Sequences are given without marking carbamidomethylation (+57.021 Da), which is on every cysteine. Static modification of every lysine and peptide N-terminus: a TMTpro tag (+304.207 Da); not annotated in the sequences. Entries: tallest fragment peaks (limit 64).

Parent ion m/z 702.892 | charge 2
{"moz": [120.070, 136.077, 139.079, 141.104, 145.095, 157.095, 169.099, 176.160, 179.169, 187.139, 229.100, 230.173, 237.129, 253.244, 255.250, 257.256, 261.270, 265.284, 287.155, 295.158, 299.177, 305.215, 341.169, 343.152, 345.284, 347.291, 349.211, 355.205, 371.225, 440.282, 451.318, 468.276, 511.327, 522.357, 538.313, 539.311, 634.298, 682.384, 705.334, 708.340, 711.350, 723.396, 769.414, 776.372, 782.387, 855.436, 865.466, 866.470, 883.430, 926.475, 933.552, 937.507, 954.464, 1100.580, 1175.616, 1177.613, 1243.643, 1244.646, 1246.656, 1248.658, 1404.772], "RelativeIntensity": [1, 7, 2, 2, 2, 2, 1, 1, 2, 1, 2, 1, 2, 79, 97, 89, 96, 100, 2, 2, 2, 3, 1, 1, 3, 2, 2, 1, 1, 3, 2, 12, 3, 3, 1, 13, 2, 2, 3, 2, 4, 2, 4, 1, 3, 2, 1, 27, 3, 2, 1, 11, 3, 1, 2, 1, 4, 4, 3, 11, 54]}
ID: YAPSCAK
Confidence: very likely, 90%
PTMs: only the fixed ones | Chemical formula: C50[13C]14H103N11[15N]4O17S | Monoisotopic mass: 1403.7728 Da | Intensity explained: 22% | Cleavages seen: 6 of 6 | Order not fixed by the main ion series: none
Peak annotations: 136.08 (Imm-Y), 305.22 (cleaved tag), 440.28 (a1), 451.32 (y1), 468.28 (b1), 522.36 (y2), 539.31 (b2), 682.38 (y3), 723.40 (b4), 769.41 (y4), 855.44 (a5), 866.47 (y5), 883.43 (b5), 926.48 (a6), 937.51 (y6), 954.46 (b6), 1404.77 (prec)

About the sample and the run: The sample is from Cricetulus griseus. Experimental condition: run type: fraction series; strain: CHO-K1 GS; material: cells; extract: tryptic peptides, high pH reversed-phase fraction; fraction: fraction 3. Digestion was done with trypsin. Acquired on timsTOF Pro.